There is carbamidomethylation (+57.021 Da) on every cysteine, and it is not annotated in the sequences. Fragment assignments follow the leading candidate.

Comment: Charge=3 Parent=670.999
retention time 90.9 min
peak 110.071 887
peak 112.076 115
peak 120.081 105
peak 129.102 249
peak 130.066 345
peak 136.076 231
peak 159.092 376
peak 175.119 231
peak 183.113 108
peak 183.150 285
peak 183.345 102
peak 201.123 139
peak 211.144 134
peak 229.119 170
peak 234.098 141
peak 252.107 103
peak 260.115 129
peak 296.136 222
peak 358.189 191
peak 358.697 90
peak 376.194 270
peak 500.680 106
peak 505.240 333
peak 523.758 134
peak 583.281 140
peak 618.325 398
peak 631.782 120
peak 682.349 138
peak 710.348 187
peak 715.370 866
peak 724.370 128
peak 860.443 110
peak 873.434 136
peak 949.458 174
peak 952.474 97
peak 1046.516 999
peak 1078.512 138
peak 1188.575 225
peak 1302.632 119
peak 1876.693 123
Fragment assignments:
175.119: y1 +R
376.194: y4 +SGG
505.240: y5 +E
618.325: y6 +L
715.370: y7 +P
358.189: y7(2+)
873.434: y9 +SA
1188.575: y11 +EW
949.458: y18(2+)
229.119: b2 +LN[Deamidated]
710.348: b7
952.474: b9 +LE
201.123: a2
682.349: a7
183.150: int. PL-CO
211.144: int. PL
110.071: H immonium
159.092: W immonium
Peptide call: LN[Deamidated]GSSLHLEWSAPLESGGR (almost certain, 99%)
Modified residues: deamidation on N2
Elemental formula: C87H135N25O30
Monoisotopic mass: 2009.9807 Da
Share of listed intensity explained: 56%
Bonds covered: 11 of 18
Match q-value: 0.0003
Protein match: Ephrin type-B receptor 4 (EPHB4, P54760)
Precursor neutral mass: 2009.975 Da
Order not shown by the fragments: G3-H7, S11-A12, S16-G18

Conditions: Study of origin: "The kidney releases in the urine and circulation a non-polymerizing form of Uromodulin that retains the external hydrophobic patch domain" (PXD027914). The specimen is from Homo sapiens. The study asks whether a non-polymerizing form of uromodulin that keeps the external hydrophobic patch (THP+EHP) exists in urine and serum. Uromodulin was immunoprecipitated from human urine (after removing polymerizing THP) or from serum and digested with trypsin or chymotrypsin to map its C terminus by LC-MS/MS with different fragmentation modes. Recorded for this sample: material: urine; method: Orbitrap Exploris 480, FAIMS 3 compensation voltages, 180 min gradient. The proteins underwent trypsin digestion. Fragment ions were generated by HCD.